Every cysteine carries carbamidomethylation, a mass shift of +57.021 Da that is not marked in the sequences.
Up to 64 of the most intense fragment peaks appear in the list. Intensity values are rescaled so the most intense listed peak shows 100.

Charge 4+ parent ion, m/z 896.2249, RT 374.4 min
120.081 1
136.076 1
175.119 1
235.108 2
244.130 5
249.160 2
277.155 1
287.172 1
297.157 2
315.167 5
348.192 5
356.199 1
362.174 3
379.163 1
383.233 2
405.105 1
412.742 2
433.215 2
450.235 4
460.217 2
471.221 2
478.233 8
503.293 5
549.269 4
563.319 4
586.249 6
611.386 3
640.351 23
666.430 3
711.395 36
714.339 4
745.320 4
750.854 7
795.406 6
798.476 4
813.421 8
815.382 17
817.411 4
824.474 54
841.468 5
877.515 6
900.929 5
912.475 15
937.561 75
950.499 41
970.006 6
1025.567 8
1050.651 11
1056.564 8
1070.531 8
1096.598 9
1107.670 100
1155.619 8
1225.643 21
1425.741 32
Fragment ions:
y1	175.119
y4	503.293
y5	640.351
y6	711.395
y6^2	356.199
y7	824.474
y7^2	412.742
y8	937.561
y9	1050.651
y10	1107.670
y27^3	950.499
b3	244.130
b4	315.167
b5	478.233
b4-H2O	297.157
b5-H2O	460.217
a4	287.172
a5	450.235
internal AY	235.108
internal YI-CO	249.160
internal YI	277.155
internal AYI	348.192
internal CDE	405.105
internal PSGSAA	471.221
immonium Y	136.076
Peptide: SGVAYIAAPSGSAADKVVIEACDELGIILAHTNLR (very likely)
Elemental formula: C156H257N43O51S
Monoisotopic mass: 3580.8559 Da
Precursor mass error: +4.1 ppm
Share of listed intensity explained: 64%
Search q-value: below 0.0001
Source protein: Bifunctional purine biosynthesis protein ATIC (ATIC, P31939)
Protein's organism: Homo sapiens
Measured neutral mass: 3580.870 Da

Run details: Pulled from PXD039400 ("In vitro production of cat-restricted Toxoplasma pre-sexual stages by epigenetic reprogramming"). Organisms in this study: Homo sapiens and Toxoplasma gondii RH. The sample: strain: RH AP2XII-1 mAID / AP2XI-2 mAID; material: infected human foreskin fibroblast cells; genotype: AP2XII-1 and AP2XI-2 conditional double knockdown (auxin-inducible degron); treatment: indole-3-acetic acid (AP2 depletion); time: 48 h; medium: DMEM with 10% fetal bovine serum. Proteolytic enzyme: trypsin. Instrument of acquisition: Q Exactive HF.